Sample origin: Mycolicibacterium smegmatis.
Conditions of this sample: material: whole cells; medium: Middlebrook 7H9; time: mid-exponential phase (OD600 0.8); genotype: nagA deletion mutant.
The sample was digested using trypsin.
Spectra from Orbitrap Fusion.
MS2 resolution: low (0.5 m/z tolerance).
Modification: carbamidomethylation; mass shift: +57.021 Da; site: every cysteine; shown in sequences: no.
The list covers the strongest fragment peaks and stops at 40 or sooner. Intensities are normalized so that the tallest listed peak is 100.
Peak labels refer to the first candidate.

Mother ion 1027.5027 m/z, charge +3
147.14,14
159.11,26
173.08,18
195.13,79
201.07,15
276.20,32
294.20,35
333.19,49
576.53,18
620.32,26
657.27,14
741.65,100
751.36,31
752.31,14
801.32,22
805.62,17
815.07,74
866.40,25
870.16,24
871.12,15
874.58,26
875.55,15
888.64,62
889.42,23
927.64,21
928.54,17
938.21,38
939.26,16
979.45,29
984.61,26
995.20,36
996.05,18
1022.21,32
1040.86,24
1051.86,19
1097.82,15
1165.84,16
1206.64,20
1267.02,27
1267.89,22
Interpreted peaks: 741.65 b14^2 | 195.13 b2 | 815.07 b15^2 | 888.64 b16^2 | 333.19 y2 | 938.21 b17^2 | 995.20 b18^2 | 294.20 b3 | 276.20 b3-18 | 1022.21 y17^2 | 751.36 y6 | 979.45 y8 | 620.32 y5 | 159.11 immonium W | 866.40 y7 | 1206.64 y10 | 1051.86 b19^2 | 576.53 b11^2 | 1165.84 b21^2 | 147.14 y1 | 657.27 b6 | 752.31 y6 M+1
Putative IDs: {"HGVFTDRPGALTNDFFVNLLDMGTEWK": "firm, 99%"}
Modifications: none
Elemental formula: C140H206N36O41S
Mass error: +0.0 ppm
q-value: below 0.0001
From protein: Catalase-peroxidase 2 (katG2, A0QXX7)
Protein positions: 650-676
Measured neutral mass: 3079.486 Da
Order taken from the database: H1-G2, F4-D6, R7-A10, T12-D14, G23-E25